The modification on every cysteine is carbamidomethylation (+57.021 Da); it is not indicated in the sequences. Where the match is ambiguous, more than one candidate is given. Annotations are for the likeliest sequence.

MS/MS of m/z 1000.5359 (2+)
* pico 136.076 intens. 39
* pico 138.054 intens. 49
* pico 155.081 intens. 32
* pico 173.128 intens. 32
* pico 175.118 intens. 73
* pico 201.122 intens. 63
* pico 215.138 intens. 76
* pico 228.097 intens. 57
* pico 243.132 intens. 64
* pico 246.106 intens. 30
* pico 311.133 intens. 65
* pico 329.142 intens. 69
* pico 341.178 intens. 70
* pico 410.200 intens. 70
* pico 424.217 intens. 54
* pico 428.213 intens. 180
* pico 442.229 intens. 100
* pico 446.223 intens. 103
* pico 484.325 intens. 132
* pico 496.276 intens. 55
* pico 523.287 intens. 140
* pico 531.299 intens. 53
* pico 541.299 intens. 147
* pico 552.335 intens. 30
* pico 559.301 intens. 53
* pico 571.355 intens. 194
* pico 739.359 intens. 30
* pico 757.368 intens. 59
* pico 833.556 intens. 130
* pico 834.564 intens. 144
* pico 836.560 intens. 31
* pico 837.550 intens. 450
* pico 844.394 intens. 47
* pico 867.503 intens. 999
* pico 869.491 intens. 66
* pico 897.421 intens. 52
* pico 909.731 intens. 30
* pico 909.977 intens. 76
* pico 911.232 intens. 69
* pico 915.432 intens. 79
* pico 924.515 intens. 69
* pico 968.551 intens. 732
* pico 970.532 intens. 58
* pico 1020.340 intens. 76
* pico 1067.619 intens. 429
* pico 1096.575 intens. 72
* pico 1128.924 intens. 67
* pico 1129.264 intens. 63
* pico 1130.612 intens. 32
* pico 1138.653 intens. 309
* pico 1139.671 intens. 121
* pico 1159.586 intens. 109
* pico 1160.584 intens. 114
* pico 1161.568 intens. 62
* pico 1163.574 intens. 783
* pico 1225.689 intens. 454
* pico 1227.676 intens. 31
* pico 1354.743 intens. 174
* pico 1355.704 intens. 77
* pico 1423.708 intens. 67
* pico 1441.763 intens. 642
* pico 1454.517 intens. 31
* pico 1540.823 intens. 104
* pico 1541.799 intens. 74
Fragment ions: y1 +R 175.118; y4 +PVL 484.325; y5 +S 571.355; y8 +PAQ 867.503; y9 +T 968.551; y10 +V 1067.619; y11 +A 1138.653; y12 +S 1225.689; y13 +E 1354.743; y14 +S 1441.763; y15 +V 1540.823; b2 +LS 201.122; b6 559.301; b4-H2O 341.178; b5-H2O 442.229; b6-H2O 541.299; b8-H2O 757.368; b9-H2O 844.394; b10-H2O 915.432; a2 173.128; int. SGT-H2O 228.097; int. SGT 246.106
Peptide call: LSGTTVSESAVTPAQSPVLR (firm, 99%)
Mods: none
Chemical formula: C85H146N24O31
Calculated monoisotopic mass: 1999.0586 Da
Precursor mass error: -0.7 ppm
Matched intensity: 55%
Backbone bonds with an ion: 12 of 19
From protein: Polypyrimidine tract-binding protein 2 (PTBP2, Q9UKA9)
Protein positions: 163-182
Neutral mass: 1999.057 Da

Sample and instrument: The sample was obtained from Homo sapiens. The study asks how similar mesenchymal stem cells derived from human embryonic stem cells are to bone marrow-derived mesenchymal stem cells, using the parental embryonic stem cells as reference, by RNA-seq and SILAC proteomics. For proteomics, the three cell types were SILAC-labelled (light, medium, heavy) and mixed 1:1:1. Each mix was split into cytosolic, nuclear and chromatin-bound fractions in three replicates, and each was analysed in 12 peptide fractions. Experimental condition: material: cultured cells; method: SILAC triplex (light, medium, heavy), Q Exactive HCD DDA; mixed cell types: embryonic stem cells, embryonic stem cell-derived MSC, bone marrow-derived MSC; extract: nuclear protein fraction; fraction: 6. Fragmentation | HCD.